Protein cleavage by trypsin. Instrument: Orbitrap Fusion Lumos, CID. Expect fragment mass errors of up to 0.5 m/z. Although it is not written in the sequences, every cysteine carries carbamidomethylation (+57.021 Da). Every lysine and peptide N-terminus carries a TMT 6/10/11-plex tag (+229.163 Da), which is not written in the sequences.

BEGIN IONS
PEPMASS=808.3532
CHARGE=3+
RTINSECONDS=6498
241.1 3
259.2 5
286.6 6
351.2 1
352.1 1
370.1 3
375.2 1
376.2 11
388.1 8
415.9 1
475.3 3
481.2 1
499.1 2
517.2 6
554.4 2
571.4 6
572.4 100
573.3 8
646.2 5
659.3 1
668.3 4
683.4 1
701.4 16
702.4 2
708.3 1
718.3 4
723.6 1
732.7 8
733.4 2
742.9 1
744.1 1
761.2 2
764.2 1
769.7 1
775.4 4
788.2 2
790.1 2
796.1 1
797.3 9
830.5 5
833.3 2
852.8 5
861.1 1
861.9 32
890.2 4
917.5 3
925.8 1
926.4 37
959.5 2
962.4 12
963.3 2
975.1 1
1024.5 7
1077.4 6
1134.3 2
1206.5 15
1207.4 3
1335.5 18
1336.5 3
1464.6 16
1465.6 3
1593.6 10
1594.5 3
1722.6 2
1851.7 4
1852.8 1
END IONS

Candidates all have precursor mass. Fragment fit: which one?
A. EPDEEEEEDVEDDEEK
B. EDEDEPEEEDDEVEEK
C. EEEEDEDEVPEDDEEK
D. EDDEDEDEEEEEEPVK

Result: D, EDDEDEDEEEEEEPVK. How many b and y ions does each candidate match? 13 for A, 4 for B, 3 for C and 22 for D.

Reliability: high
Peak identities: 286.6: y3++ | 376.2: y1 | 475.3: y2 | 554.4: y3-H2O | 571.4: b3-H2O | 572.4: y3 | 573.3: y3 isotope | 668.3: b9++ | 701.4: y4 | 702.4: y4 isotope | 718.3: b4 | 732.7: b10++ | 797.3: b11++ | 830.5: y5 | 833.3: b5 | 852.8: b12-H2O++ | 861.9: b12++ | 917.5: b13-H2O++ | 926.4: b13++ | 959.5: y6 | 962.4: b6 | 963.3: b6 isotope | 1077.4: b7 | 1206.5: b8 | 1207.4: b8 isotope | 1335.5: b9 | 1336.5: b9 isotope | 1464.6: b10 | 1465.6: b10 isotope | 1593.6: b11 | 1594.5: b11 isotope | 1722.6: b12 | 1851.7: b13 | 1852.8: b13 isotope